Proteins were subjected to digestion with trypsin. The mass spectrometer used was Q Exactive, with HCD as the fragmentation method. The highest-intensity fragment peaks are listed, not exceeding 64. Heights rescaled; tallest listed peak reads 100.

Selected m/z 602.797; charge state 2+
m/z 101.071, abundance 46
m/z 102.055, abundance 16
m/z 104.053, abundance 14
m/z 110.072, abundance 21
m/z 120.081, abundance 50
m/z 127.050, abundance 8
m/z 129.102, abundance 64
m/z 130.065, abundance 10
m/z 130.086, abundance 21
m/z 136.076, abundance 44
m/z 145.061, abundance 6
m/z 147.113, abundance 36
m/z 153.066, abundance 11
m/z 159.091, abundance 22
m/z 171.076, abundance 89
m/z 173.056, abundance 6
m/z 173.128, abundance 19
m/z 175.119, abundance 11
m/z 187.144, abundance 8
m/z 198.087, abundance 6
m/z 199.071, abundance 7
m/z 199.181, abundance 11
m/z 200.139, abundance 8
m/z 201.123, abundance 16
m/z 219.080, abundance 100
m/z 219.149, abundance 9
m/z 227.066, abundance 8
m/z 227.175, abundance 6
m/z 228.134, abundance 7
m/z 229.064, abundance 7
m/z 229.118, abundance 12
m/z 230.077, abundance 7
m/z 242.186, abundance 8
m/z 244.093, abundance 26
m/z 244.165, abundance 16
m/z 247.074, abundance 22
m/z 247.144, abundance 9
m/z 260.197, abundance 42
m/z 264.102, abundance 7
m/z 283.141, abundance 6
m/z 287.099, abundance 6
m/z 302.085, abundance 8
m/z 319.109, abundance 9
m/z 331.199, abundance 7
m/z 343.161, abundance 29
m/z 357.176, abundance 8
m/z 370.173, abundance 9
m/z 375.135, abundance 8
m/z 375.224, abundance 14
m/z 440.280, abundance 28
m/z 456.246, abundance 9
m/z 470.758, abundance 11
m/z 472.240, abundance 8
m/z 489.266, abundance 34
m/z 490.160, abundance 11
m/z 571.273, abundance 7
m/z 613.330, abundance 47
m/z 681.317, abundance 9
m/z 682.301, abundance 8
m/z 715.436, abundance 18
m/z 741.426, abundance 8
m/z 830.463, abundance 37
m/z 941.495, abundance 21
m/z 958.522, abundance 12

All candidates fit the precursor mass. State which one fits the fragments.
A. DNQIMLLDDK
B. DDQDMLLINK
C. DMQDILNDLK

Pick C, DMQDILNDLK. Looking at matched b and y ions, we get 2 for A, 1 for B and 10 for C.

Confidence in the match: 99%
What each peak is:
mz,ion
101.071,imm(Q)
104.053,imm(M)
129.102,y1-H2O
130.086,y1-NH3
147.113,y1
219.080,a2
229.064,b2-H2O
242.186,y2-H2O
247.074,b2
260.197,y2
343.161,int. LND
357.176,int. QDI
375.135,b3
375.224,y3
456.246,int. DILN
470.758,y8-H2O^2
472.240,y4-NH3
489.266,y4
490.160,b4
715.436,y6
830.463,y7
941.495,y8-NH3
958.522,y8